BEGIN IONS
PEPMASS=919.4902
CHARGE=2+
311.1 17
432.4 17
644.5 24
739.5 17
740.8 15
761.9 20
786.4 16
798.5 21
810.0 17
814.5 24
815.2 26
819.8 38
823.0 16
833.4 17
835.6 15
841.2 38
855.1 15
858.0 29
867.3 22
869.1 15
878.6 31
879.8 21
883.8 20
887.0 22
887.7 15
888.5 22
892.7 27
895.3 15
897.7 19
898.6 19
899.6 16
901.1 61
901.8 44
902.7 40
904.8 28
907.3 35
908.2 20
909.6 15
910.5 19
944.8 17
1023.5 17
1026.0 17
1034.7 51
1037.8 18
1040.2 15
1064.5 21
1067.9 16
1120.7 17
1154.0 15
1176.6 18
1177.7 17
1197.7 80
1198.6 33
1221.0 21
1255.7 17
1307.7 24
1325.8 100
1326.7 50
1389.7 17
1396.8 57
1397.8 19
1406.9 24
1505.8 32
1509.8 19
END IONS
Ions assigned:
mz,ion
432.4,y4+
644.5,y6+ +LV
1034.7,y9+ +NYI
1197.7,y10+ +Y
1325.8,y11+ +Q
1396.8,y12+ +A
1509.8,y13+ +L
819.8,y14++ +Q
855.1,y15++ +A
1307.7,b11+
1406.9,b12+ +V
1505.8,b13+ +V
739.5,y7-H2O+
311.1,b3-H2O+
786.4,b7-H2O+
1064.5,b9-NH3+
1176.6,b10-H2O+
1389.7,b12-NH3+
910.5,precursor-H2O++
1177.7,b10-H2O+ 13C
1198.6,y10+ 13C
1326.7,y11+ 13C
1397.8,y12+ 13C
Top candidate: EAQLAQYNYILVVGEK
Probability correct: 99%
Mods: none | Error: +2.0 ppm | Matched intensity: 44% | Cleavages seen: 11 of 15 | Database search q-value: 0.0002 | Source protein: threonine--tRNA ligase (KP509_13G009700, A0A8T2TF66) | Position in protein: 688-703

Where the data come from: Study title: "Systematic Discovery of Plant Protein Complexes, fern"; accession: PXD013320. Sample source (organism): Ceratopteris richardii. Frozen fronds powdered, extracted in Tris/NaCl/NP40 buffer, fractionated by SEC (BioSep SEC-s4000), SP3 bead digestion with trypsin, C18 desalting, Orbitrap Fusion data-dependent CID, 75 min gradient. The sample: run type: fraction series; material: frond extract; extract: native extract, size exclusion chromatography. The proteins underwent trypsin digestion. Instrument used: Orbitrap Fusion. Fragment masses are of low resolution, good to about 0.5 m/z.